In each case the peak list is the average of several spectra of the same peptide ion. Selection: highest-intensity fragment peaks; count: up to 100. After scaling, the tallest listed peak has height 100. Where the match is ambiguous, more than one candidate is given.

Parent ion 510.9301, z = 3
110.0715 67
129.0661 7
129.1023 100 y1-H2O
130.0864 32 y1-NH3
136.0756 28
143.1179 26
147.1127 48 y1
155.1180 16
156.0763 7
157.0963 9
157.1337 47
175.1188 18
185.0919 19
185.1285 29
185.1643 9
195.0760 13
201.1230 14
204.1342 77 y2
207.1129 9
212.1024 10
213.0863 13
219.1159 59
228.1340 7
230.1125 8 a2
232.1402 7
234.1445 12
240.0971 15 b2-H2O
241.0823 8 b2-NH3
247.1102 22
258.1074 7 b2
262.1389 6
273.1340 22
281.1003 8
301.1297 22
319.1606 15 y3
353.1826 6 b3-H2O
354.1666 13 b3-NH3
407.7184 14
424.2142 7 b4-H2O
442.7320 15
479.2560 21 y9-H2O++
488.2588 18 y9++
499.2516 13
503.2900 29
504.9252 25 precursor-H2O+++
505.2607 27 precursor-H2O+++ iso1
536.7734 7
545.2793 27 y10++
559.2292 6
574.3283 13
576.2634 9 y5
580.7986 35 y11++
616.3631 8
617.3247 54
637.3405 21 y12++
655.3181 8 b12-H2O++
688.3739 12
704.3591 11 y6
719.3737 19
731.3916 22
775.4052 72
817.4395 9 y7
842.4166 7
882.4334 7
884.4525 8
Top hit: QELANGTLKQEN[Deamidated]GK (confidence 99%)
Mods: deamidation on N12; Formula: C63H107N19O25; Matched intensity: 40%; Protein match: Multidrug efflux pump subunit AcrA (acrA, P0AE06); Location: 228-241; Taxon: Escherichia coli; Stretches of unproven order: Q1-E2, G6-T7, Q10-E11

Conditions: The material is from Escherichia coli. Precursors were fragmented using HCD.